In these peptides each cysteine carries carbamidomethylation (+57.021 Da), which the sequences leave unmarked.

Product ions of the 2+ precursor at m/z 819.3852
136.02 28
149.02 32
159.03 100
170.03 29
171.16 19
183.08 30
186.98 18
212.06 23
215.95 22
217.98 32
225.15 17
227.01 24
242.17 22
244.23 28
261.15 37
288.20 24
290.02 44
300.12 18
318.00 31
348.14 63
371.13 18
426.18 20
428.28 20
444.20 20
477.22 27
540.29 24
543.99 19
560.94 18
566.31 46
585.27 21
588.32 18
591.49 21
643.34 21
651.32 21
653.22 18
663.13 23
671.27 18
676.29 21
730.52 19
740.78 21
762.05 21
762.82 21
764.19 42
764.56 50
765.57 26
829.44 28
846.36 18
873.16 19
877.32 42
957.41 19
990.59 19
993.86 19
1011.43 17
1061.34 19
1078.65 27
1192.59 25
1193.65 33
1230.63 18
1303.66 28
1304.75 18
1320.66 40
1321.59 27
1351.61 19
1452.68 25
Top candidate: WMQDSLITWESKN [99%]
PTMs: none
Formula: C73H108N18O23S
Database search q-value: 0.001
Peak identities: 348.14 [y3], 764.56 [y6], 290.02 [a2], 877.32 [y7], 1320.66 [y11], 261.15 [y2], 318.00 [b2], 477.22 [y4], 1321.59 [y11 isotope], 765.57 [y6 isotope], 1192.59 [y10], 990.59 [y8], 957.41 [b8-H2O], 300.12 [b2-H2O], 846.36 [a7]

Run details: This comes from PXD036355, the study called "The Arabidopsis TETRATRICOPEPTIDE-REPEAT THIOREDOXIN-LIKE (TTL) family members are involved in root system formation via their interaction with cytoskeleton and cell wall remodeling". Sample species: Arabidopsis thaliana. Experimental condition: material: seedlings (2-week-old); extract: anti-GFP immunoprecipitate. Peptides were produced with trypsin as the protease. The instrument in this experiment was Orbitrap Fusion. Fragments were measured at unit resolution, so match them within 0.5 m/z.